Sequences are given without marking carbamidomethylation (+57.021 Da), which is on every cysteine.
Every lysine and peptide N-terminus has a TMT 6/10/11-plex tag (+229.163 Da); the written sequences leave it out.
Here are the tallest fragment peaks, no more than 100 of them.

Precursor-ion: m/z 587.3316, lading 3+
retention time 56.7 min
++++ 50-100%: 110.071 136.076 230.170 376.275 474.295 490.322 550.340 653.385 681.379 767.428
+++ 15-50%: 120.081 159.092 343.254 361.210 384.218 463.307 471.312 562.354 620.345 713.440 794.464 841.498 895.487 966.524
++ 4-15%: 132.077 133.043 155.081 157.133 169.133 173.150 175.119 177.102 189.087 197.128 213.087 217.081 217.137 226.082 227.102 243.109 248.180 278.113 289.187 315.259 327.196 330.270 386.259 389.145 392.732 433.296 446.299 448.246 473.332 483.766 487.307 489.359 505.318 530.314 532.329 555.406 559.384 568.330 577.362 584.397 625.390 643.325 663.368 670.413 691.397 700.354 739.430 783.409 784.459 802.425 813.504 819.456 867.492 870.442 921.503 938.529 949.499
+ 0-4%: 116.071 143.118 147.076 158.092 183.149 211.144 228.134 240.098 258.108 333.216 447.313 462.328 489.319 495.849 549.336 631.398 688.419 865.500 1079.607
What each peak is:
y_1: 376.28
y_2: 463.31
y_3: 550.34
y_4: 681.38
y_5: 794.46
y_6: 865.50
b_1: 343.25
b_2: 490.32
b_3: 653.39
b_4: 767.43
b_5: 895.49
b_6: 966.52
b_7: 1079.61
y_3-H2O: 532.33
y_4-H2O: 663.37
b_6-NH3: 949.50
a_1: 315.26
a_2: 462.33
a_3: 625.39
a_4: 739.43
a_5: 867.49
a_6: 938.53
internal NQ: 243.11
internal YN: 278.11
immonium F: 120.08
immonium Y: 136.08
cleaved tag: 230.17
Proposed peptide: IFYNQAIMSSK, probability 0.99
Mods: only the fixed ones; Chemical formula: C75[13C]8H132N16[15N]2O21S; Calculated mass: 1758.9744 Da; Mass error: -0.8 ppm; Explained intensity: 58%; Backbone bonds with an ion: 10 of 10; Taxon: Mus musculus; Observed mass: 1758.973 Da

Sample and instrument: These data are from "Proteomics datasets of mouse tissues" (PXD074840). Sample from Mus musculus. Conditions of this sample: strain: C57BL/6N; sex: male and female mixed in TMT set. Protein digestion was performed with trypsin. The instrument in this experiment was Orbitrap Exploris 240; ions were fragmented by HCD.